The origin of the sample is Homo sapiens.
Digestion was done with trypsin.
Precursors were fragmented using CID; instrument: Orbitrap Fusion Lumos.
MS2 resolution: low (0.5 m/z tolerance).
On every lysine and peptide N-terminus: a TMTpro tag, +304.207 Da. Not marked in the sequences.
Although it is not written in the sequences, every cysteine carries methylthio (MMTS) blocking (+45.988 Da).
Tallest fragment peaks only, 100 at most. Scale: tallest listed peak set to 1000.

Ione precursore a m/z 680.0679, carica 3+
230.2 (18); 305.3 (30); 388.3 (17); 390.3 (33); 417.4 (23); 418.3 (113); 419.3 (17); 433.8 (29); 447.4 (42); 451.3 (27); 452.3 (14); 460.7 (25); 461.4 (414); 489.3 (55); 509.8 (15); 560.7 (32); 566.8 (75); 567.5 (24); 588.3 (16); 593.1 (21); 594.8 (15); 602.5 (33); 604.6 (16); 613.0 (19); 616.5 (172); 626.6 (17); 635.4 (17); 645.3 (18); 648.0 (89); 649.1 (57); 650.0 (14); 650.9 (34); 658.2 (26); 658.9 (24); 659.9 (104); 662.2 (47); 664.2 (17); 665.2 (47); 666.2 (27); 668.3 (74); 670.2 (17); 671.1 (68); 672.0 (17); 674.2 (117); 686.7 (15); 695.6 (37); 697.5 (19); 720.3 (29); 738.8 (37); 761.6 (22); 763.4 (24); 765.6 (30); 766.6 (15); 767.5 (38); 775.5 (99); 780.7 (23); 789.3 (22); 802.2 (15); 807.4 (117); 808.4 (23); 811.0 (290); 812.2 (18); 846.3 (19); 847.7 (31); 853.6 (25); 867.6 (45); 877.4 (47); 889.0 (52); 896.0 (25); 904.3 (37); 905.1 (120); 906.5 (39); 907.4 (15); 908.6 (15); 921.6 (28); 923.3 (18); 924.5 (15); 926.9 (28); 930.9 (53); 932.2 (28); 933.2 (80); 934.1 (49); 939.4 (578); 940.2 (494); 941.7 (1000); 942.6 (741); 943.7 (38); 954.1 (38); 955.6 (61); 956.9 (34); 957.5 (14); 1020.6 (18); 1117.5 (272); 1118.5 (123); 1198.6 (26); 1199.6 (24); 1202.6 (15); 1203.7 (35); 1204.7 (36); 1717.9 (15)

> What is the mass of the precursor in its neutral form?
2037.182 Da. Working: subtract the proton mass 1.00728 from the m/z, then multiply by 3.

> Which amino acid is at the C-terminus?
R, that is, arginine.

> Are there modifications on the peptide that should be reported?
No, nothing to report.

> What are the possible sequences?
1. IAKPNVSASTQASR, probability 99%

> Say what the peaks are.
a2 or y4 at 461.4; y13++ at 811.0; y11 at 1117.5; b6++ at 616.5; y11 iso1 at 1118.5; p-H2O+++ at 674.2; y8 at 807.4; b1 at 418.3; b7++ at 659.9; y12++ at 775.5; b2 at 489.3; b12++ at 889.0; y9 at 906.5; b8++ at 695.6; b7-H2O++ at 650.9; a1 at 390.3; y7 at 720.3; b3 at 921.6; b11++ at 853.6; y8 iso1 at 808.4; b1 iso1 at 419.3; y9 iso1 at 907.4

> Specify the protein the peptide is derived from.
Serine-protein kinase ATM (ATM, Q13315), residues 77 to 90.

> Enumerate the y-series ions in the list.
y7, y8, y9, y11, y12 and y13.